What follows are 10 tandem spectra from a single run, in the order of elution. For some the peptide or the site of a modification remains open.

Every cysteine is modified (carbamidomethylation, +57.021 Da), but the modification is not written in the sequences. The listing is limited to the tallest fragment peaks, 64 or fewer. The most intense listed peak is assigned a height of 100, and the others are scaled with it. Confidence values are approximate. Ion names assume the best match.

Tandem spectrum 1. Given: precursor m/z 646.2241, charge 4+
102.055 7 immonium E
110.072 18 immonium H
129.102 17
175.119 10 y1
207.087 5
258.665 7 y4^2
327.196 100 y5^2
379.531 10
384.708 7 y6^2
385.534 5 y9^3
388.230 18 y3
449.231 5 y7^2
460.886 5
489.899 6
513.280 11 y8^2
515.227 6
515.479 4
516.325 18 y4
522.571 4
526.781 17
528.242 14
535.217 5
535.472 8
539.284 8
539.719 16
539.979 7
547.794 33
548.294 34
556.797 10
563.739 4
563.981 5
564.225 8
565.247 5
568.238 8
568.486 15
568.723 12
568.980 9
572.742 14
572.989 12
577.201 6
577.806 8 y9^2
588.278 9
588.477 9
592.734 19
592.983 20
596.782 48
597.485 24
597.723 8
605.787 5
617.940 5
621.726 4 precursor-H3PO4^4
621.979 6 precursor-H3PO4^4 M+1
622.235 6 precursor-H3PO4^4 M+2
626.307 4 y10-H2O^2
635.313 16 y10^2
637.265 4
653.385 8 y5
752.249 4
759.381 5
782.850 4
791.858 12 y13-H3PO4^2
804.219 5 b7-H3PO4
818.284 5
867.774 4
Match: DDS[Phospho]HS[Phospho]AEDS[Phospho]EDEKEDHKNVR
Certainty: probable, 90%
Close rivals: none close
Molecular formula: C91H143N30O52P3
Order not shown by the fragments: D1-E10, N18-V19

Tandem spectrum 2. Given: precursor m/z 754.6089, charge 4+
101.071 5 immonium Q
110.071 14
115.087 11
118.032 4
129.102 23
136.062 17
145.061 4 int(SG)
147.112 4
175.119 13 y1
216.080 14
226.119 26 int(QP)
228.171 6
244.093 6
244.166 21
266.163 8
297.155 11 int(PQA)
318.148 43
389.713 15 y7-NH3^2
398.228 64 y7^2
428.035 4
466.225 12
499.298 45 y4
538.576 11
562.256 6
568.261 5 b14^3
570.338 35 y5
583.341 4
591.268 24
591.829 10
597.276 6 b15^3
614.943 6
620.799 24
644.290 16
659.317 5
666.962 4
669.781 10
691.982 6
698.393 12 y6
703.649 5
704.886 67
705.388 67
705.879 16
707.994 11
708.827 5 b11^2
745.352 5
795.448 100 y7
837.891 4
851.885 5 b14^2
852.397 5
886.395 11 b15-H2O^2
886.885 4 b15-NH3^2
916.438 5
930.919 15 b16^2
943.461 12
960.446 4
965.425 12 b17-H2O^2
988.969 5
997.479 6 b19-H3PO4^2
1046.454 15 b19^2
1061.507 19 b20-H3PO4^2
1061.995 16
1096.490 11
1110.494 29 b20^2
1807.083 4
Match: AEERPRRPS[Phospho]QEQSASASSGQPQAPLNR as its M+1 isotope
Certainty: likely, 80%
Close rivals: AEERPRRPSQEQS[Phospho]ASASSGQPQAPLNR as its M+1 isotope, unlikely, 5%
Too few site-determining ions to place the modification firmly.

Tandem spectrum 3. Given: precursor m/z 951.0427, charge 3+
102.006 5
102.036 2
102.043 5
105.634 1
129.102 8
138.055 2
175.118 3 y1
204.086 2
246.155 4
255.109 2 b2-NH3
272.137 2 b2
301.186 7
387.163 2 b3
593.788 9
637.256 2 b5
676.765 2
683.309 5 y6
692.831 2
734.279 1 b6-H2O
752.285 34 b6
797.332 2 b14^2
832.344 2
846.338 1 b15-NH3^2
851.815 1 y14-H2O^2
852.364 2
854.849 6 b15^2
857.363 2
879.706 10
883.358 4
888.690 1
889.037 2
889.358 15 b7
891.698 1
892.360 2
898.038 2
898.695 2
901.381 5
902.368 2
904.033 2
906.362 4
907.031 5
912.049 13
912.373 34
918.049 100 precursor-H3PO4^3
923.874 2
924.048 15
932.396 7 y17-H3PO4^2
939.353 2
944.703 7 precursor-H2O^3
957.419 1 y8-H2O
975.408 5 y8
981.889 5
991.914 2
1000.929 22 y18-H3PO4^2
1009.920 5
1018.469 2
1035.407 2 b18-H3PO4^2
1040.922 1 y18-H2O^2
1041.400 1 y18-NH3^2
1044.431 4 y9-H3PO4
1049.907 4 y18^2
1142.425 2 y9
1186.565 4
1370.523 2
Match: DRDYSDHPSGGSYRDS[Phospho]YESYGNSR as its M+1 isotope
Certainty: probable, 90%
Close rivals: none close
Molecular formula: C114H161N36O49P
Order not shown by the fragments: D1-R2, Y4-S5, P8-R14, Y17-E18, S19-S23

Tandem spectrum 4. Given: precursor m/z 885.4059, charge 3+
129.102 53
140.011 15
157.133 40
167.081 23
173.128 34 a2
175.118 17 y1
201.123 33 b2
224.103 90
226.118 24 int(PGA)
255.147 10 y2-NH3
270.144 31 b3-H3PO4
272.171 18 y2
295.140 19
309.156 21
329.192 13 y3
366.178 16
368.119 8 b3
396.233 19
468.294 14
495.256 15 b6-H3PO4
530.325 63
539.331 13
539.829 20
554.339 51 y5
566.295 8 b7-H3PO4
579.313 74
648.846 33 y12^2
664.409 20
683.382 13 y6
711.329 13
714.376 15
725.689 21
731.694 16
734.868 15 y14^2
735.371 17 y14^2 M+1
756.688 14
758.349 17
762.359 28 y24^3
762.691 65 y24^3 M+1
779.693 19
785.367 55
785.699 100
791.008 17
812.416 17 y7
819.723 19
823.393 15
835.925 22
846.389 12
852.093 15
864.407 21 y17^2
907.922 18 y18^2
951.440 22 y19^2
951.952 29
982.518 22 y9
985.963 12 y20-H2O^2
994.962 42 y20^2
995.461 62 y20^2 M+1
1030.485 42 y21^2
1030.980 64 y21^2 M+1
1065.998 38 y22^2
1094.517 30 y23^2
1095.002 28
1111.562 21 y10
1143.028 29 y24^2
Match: SLS[Phospho]PGAASSSSGDGDGKEGLEEPKGPR as its M+2 isotope
Certainty: probable, 95%
Close rivals: none close
Molecular formula: C104H171N32O47P
Order not shown by the fragments: S1-L2, S11-D13, G14-D15, G16-K17, G19-L20, P23-K24

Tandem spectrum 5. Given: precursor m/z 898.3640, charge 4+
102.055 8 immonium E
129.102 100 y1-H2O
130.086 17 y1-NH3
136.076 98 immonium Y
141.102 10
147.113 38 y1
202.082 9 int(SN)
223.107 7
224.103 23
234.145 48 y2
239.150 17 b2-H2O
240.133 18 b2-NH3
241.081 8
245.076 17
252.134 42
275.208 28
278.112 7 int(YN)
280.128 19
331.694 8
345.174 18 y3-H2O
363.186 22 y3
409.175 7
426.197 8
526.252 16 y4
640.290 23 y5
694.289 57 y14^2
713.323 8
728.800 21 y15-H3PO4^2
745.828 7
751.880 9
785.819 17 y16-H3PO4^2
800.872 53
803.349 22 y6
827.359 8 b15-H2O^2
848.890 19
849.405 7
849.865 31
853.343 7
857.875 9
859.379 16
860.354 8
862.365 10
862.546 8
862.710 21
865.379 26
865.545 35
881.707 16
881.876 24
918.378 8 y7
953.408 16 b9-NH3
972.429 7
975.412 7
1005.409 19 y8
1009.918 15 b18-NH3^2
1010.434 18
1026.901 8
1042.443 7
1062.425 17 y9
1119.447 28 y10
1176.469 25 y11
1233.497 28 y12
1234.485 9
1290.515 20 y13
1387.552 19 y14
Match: QKGYNHGQGSYSYSNSYNS[Phospho]PGGGGGSDYNYESK as its M+1 isotope
Certainty: probable, 90%
Close rivals: none close
Molecular formula: C149H206N43O60P
Order not shown by the fragments: Q1-S19

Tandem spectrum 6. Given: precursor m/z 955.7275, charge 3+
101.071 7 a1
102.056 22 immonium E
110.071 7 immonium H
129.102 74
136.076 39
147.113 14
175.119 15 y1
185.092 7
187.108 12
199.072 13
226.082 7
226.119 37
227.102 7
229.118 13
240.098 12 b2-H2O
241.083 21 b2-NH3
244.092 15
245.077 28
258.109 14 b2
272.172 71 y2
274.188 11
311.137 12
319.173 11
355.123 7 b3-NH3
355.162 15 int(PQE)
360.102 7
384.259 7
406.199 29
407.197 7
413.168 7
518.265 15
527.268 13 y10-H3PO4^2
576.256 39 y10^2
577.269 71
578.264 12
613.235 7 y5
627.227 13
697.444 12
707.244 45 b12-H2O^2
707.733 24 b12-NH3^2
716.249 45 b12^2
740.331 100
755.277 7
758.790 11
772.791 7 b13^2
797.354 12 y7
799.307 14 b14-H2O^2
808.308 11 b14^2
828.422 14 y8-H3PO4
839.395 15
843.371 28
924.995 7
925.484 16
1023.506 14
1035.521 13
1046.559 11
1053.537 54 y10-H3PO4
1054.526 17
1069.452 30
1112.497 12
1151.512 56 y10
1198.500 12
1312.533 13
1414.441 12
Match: QENSNACHEMDDIAVPQEALSSS[Phospho]PR
Certainty: possible, 55%
Close rivals: QENSNACHEMDDIAVPQEALS[Phospho]SSPR, unlikely, 25%; QENSNACHEMDDIAVPQEALSS[Phospho]SPR, unlikely, 10%
Too few site-determining ions to place the modification firmly.

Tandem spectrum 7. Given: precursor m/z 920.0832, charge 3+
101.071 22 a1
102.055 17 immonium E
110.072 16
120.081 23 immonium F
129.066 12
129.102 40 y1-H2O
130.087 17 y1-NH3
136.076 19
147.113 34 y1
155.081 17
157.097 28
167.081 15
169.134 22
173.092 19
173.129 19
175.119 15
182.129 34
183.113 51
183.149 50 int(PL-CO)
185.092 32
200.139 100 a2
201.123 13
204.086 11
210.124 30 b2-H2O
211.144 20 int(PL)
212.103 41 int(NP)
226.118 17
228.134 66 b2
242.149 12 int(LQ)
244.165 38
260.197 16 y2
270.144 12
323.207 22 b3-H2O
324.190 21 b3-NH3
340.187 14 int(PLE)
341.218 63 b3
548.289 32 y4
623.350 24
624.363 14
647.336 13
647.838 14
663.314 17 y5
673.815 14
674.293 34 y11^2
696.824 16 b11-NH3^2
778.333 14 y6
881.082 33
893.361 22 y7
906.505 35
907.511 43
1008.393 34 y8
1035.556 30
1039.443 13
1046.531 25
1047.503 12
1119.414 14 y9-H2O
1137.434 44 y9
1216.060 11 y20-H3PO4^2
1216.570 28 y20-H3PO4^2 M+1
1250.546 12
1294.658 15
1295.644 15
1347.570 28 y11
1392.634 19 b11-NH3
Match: QVLLQNERS[Phospho]FNPLEDDDDCQIK as its M+2 isotope
Certainty: probable, 90%
Close rivals: QVLLQNERS[Phospho]FN[Deamidated]PLEDDDDCQIK as its M+1 isotope, unlikely, 5%
Either deamidation, or the instrument picked a heavier isotope.
Molecular formula: C112H179N32O45PS
Order not shown by the fragments: Q1-V2, L4-N11, P12-L13, C19-Q20

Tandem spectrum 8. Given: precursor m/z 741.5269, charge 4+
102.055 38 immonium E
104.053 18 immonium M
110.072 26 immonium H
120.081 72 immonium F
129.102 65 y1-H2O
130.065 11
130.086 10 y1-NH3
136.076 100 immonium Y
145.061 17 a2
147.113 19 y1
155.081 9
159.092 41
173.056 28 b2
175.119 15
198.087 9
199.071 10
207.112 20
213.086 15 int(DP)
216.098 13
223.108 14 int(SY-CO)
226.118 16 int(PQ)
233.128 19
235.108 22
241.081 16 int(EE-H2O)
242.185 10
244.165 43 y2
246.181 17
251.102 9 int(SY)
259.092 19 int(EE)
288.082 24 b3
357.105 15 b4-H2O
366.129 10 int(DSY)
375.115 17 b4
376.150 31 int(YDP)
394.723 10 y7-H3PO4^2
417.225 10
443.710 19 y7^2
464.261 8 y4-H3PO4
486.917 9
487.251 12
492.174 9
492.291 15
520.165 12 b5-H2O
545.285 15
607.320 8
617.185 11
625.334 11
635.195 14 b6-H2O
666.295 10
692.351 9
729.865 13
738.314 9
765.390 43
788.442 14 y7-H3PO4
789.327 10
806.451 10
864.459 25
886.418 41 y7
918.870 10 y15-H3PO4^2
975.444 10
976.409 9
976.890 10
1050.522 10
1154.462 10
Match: DGDSYDPYDFS[Phospho]DTEEEMPQVHT[Phospho]PK as its M+1 isotope
Certainty: possible, 55%
Close rivals: DGDSYDPYDFSDT[Phospho]EEEMPQVHT[Phospho]PK as its M+1 isotope, unlikely, 25%; DGDSYDPY[Phospho]DFSDTEEEMPQVHT[Phospho]PK as its M+1 isotope, unlikely, 5%
Too few site-determining ions to place the modification firmly.

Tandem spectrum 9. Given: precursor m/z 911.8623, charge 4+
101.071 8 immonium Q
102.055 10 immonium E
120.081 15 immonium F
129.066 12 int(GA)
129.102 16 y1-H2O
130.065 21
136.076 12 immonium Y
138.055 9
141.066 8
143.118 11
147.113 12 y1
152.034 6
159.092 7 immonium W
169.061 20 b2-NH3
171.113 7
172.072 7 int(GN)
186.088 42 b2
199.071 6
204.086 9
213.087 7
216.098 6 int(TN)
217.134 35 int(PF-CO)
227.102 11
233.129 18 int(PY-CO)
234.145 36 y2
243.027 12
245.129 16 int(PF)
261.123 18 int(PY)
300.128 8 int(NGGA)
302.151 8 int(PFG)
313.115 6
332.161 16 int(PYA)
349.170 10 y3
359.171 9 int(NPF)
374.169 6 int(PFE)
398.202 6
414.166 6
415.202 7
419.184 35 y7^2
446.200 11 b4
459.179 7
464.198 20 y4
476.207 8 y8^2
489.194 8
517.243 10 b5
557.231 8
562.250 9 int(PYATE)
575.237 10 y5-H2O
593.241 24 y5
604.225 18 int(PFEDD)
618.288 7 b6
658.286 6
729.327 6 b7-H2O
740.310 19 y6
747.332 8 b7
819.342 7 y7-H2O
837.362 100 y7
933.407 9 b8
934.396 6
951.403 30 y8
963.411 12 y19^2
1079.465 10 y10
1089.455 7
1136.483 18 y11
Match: GQPYATEWSDDES[Phospho]GNPFGGSETNGGANPFEDDSK as its M+2 isotope
Certainty: possible, 55%
Close rivals: GQPYATEWS[Phospho]DDESGNPFGGSETNGGANPFEDDSK as its M+2 isotope, unlikely, 35%
Too few site-determining ions to place the modification firmly.

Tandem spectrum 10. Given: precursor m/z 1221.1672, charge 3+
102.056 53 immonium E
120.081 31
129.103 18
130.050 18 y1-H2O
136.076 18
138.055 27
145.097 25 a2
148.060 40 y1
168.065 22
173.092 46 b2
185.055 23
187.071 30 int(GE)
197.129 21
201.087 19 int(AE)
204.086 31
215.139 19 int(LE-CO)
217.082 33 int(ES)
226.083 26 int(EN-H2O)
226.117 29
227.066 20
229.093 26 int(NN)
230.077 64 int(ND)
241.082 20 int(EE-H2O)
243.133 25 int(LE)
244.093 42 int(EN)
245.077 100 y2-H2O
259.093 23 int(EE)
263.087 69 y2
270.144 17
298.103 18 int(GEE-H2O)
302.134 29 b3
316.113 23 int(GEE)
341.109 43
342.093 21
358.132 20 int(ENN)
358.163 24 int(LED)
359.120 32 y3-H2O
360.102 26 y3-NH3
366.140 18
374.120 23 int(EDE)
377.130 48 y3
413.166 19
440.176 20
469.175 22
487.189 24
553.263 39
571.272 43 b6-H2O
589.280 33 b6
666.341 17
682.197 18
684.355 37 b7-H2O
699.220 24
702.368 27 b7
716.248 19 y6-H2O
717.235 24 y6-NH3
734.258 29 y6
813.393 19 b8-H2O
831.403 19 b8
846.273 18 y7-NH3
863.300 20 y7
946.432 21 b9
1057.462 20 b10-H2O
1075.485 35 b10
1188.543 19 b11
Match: TAESSLLEDEIAQGEELDS[Phospho]LDGGDEIENNENDE as its M+2 isotope
Certainty: probable, 90%
Close rivals: none close
Molecular formula: C143H224N37O73P
Order not shown by the fragments: T1-A2, S4-L6, A12-I26, N28-E30

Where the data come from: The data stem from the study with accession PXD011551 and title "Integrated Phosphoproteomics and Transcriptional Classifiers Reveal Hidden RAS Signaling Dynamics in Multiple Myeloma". Sample: Homo sapiens. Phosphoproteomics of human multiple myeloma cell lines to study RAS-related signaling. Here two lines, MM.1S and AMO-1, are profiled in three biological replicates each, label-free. Sample conditions: health: multiple myeloma; strain: AMO-1; extract: phosphopeptide enrichment (Fe3+-IMAC). Enzymatic digestion was performed using trypsin. Fragmentation: HCD; instrument: Q Exactive Plus.